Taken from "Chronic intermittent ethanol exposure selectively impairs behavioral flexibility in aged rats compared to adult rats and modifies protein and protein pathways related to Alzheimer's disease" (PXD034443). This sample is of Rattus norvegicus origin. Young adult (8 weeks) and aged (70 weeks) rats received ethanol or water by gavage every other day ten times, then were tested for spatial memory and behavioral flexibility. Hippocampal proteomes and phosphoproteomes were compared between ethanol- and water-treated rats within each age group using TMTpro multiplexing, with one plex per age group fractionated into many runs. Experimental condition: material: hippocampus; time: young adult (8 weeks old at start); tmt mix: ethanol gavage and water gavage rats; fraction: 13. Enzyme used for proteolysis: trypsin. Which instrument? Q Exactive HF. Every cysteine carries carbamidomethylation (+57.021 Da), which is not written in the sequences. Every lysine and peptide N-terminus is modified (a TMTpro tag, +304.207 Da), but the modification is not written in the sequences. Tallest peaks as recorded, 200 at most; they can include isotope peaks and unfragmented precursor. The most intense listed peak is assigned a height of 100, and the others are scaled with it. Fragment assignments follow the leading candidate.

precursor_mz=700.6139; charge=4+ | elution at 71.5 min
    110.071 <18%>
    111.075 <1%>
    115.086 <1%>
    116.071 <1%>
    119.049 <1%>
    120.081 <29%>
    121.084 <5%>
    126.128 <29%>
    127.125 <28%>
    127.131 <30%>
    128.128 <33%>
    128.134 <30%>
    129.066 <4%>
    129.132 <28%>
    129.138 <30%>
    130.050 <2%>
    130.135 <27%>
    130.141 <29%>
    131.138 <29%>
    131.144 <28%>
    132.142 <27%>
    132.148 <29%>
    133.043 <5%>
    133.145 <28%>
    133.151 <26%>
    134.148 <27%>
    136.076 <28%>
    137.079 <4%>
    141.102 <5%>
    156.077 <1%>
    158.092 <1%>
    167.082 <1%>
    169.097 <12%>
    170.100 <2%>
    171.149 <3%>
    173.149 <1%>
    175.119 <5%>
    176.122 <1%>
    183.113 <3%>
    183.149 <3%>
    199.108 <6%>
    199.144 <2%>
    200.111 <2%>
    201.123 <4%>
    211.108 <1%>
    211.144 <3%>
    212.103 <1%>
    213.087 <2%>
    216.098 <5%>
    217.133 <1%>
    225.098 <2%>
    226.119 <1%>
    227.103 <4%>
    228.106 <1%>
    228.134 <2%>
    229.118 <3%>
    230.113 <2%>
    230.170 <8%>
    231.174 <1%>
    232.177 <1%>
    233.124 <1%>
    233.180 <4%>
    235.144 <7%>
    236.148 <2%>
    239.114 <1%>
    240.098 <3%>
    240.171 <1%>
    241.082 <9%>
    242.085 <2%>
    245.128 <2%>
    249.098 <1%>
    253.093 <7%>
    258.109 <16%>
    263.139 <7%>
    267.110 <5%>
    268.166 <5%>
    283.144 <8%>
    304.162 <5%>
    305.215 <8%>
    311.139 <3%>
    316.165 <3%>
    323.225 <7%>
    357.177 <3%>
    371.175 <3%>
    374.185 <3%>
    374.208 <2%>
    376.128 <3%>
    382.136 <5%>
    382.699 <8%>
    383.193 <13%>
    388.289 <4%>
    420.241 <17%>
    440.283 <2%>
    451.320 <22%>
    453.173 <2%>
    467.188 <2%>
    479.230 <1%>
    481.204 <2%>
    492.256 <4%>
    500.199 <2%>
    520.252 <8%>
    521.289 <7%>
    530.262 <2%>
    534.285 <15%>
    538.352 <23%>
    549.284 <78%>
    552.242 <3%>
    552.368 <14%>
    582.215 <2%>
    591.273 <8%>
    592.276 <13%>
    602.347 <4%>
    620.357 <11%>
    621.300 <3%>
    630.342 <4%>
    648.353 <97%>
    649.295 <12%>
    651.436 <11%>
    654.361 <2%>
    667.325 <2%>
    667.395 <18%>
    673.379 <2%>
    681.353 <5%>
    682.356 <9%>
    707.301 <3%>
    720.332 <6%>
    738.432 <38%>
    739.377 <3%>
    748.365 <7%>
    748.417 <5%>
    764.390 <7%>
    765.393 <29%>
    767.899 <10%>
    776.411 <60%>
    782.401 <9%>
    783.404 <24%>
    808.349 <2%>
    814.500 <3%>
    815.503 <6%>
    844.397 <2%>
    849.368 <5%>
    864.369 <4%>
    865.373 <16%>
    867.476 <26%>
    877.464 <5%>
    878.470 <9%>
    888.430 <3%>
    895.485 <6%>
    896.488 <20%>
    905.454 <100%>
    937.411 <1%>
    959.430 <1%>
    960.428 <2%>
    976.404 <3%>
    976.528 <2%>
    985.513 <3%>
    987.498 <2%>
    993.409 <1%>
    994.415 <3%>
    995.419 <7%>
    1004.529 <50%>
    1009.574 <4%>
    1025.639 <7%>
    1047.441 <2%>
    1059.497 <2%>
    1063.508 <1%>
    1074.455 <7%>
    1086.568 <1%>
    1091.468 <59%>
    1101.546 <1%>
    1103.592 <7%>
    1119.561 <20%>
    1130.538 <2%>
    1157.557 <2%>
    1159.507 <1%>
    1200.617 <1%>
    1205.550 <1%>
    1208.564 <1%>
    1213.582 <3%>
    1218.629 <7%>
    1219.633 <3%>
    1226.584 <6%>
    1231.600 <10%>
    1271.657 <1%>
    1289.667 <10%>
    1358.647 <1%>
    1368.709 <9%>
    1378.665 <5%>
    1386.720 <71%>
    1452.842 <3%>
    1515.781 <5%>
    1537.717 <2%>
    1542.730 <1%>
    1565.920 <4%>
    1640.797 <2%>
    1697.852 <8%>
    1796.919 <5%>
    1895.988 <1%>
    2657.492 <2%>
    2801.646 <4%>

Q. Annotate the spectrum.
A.
mz,ion
451.320,y1
538.352,y2
667.395,y3
738.432,y4
867.476,y5
1119.561,y7
1218.629,y8
1289.667,y9
1386.720,y10
420.241,b1
549.284,b2
648.353,b3
776.411,b4
905.454,b5
1004.529,b6
1103.592,b7
1101.546,y7-H2O
1200.617,y8-H2O
1271.657,y9-H2O
1368.709,y10-H2O
1515.781,y11-H2O
630.342,b3-H2O
888.430,b5-NH3
987.498,b6-NH3
1086.568,b7-NH3
521.289,a2
620.357,a3
748.417,a4
877.464,a5
976.528,a6
141.102,int PA-CO
169.097,int PA
171.149,int VV-CO
199.144,int VV
201.123,int EV-CO
211.108,int EV-H2O
217.133,int FP-CO
225.098,int DH-CO
228.134,int VQ
229.118,int EV
230.113,int QE-CO
235.144,int VY-CO
239.114,int HE-CO
240.098,int QE-H2O
245.128,int FP
249.098,int HE-H2O
253.093,int DH
258.109,int QE
263.139,int VY
267.110,int HE
268.166,int PAV
283.144,int YF-CO
311.139,int YF
316.165,int FPA
357.177,int EVQ
382.136,int DHE
383.193,int PAVD
453.173,int DHEA
467.188,int HEAE
479.230,int YFPA
481.204,int VDHE
520.252,int PAVDH
649.295,int PAVDHE
110.071,imm H
120.081,imm F
136.076,imm Y
305.215,whole tag
126.128,reporter ion
127.125,reporter ion
127.131,reporter ion
128.128,reporter ion
128.134,reporter ion
129.132,reporter ion
129.138,reporter ion
130.135,reporter ion
130.141,reporter ion
131.138,reporter ion
131.144,reporter ion
132.142,reporter ion
132.148,reporter ion
133.145,reporter ion
133.151,reporter ion
134.148,reporter ion
111.075,imm H M+1
121.084,imm F M+1
137.079,imm Y M+1
170.100,int PA M+1
236.148,int VY-CO M+1
1219.633,y8 M+1

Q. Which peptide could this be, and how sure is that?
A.
#1 DEVQEVVYFPAVDHEAESK [99%]

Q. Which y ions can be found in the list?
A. y1, y2, y3, y4, y5, y7, y8, y9 and y10.

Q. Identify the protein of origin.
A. Secernin-1 (Scrn1, Q6AY84), residues 33 to 51.

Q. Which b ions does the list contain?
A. b1, b2, b3, b4, b5, b6 and b7.

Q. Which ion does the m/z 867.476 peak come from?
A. m/z 867.476, ion y5, the last 5 residues (EAESK), charge 1+.